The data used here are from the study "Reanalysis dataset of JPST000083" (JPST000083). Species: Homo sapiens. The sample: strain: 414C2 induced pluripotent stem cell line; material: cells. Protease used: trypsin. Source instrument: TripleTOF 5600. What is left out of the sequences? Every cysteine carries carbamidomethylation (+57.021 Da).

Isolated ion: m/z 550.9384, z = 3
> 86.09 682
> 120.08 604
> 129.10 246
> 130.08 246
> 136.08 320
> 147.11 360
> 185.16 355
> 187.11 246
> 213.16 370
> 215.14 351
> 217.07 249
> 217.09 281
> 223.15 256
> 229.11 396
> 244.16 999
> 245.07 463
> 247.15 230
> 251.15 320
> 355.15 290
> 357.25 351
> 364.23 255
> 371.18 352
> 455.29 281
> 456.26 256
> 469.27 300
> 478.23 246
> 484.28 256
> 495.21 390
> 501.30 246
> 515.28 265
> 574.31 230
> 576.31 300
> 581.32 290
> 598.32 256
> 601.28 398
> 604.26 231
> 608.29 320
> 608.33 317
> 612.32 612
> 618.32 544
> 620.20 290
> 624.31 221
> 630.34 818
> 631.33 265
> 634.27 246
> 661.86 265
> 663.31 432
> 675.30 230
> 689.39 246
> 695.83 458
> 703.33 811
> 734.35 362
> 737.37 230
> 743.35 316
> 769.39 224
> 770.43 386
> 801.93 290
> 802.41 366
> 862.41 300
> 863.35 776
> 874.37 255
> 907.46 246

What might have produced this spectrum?
VIELFSVCTNEDPK
Certainty: almost certain

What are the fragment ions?
244.16 (y2), 703.33 (y6), 863.35 (y7), 86.09 (immonium L/I), 120.08 (immonium F), 770.43 (b7-H2O), 213.16 (b2), 147.11 (y1), 185.16 (a2), 455.29 (b4), 689.39 (b6)

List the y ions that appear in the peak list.
y1, y2, y6 and y7.